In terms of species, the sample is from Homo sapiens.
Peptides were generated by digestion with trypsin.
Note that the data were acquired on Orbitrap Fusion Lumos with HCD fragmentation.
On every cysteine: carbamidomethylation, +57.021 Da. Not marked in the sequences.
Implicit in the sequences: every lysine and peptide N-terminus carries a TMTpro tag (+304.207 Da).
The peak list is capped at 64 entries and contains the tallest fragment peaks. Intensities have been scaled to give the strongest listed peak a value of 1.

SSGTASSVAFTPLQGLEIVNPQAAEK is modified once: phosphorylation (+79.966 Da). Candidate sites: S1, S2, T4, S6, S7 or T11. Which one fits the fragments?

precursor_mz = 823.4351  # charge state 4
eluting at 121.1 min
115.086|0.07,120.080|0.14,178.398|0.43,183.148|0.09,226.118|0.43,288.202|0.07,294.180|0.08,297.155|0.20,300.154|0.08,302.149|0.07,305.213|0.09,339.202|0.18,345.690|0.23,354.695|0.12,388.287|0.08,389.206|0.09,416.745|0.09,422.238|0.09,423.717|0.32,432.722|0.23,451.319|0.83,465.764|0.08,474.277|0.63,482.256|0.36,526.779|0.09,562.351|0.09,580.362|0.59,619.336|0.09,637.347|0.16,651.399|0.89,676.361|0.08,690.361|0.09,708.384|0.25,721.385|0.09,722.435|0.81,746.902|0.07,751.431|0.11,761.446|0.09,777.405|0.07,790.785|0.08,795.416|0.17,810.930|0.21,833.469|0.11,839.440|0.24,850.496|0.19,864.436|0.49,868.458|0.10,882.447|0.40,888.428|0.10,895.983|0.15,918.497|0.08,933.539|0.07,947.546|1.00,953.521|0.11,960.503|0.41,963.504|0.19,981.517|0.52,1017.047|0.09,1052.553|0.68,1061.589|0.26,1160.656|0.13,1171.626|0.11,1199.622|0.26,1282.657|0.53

When tested against b7 at 882.447, b8 at 981.517 and b9 at 1052.553, the placement at T11 holds and the placement at S7 does not. T11 fits b7 at 882.447, b8 at 981.517 and b9 at 1052.553; the alternative, S6, fails to. The fragment evidence, b7 at 882.447, b8 at 981.517 and b9 at 1052.553, agrees with T11 but not with T4. The modification is on T11: SSGTASSVAFT(+79.97)PLQGLEIVNPQAAEK.

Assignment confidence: 0.99
Annotation: immonium F (120.080); internal PQ (226.118); internal PQA (297.155); internal GLE (300.154); whole tag (305.213); internal PLQ (339.202); y5-H2O 2+ (416.745); y1 (451.319); y6-NH3 2+ (465.764); y6 2+ (474.277); y2-H2O (562.351); y2 (580.362); b4-H2O (619.336); b4 (637.347); y3 (651.399); b5 (708.384); y4 (722.435); b6-H2O (777.405); b6 (795.416); y5-NH3 (833.469); y5 (850.496); b7-H2O (864.436); b7 (882.447); y6 (947.546); a8 (953.521); b8-H2O (963.504); b8 (981.517); b9 (1052.553); y7 (1061.589); y8 (1160.656); a10 (1171.626); b10 (1199.622); b11-H3PO4 (1282.657)